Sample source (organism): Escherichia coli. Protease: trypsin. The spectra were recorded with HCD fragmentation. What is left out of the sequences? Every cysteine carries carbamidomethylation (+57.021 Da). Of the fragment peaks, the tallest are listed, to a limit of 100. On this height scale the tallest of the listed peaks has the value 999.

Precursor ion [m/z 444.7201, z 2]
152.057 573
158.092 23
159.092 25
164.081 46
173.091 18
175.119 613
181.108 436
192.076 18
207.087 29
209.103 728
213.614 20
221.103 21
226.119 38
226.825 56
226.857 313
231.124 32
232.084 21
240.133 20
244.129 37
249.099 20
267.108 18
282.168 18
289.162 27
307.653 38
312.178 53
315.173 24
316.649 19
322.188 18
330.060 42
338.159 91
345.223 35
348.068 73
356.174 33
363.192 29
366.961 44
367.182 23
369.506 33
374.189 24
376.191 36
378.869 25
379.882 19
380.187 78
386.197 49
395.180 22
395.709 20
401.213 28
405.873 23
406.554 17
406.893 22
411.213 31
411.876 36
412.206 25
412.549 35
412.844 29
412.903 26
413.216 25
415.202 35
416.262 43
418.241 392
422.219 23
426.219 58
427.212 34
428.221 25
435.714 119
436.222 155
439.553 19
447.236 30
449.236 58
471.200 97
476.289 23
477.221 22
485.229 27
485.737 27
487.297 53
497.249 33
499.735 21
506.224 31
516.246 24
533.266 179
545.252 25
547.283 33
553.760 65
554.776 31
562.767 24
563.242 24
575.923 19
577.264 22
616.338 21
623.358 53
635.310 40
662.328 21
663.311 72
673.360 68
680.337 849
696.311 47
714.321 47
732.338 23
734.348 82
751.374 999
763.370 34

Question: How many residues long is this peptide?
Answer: A total of 7 residues.

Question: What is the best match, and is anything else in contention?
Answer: {"HAFDKDR": 0.95}

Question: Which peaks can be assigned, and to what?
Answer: y1 (175.119); y3 (418.241); y4 (533.266); y5 (680.337); y6 (751.374); y6^2+ (376.191); b2 (209.103); b3 (356.174); b4 (471.200); b6 (714.321); y1-NH3 (158.092); y3-NH3 (401.213); y4-NH3 (516.246); y5-H2O (662.328); y5-NH3 (663.311); y6-NH3 (734.348); y6-H2O^2+ (367.182); b3-H2O (338.159); b6-H2O (696.311); a2 (181.108); precursor-H2O^2+ (435.714); int DK (244.129); int FDKD (506.224)

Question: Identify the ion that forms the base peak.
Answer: m/z 751.374 represents y6, namely the last 6 residues (AFDKDR), charge 1+.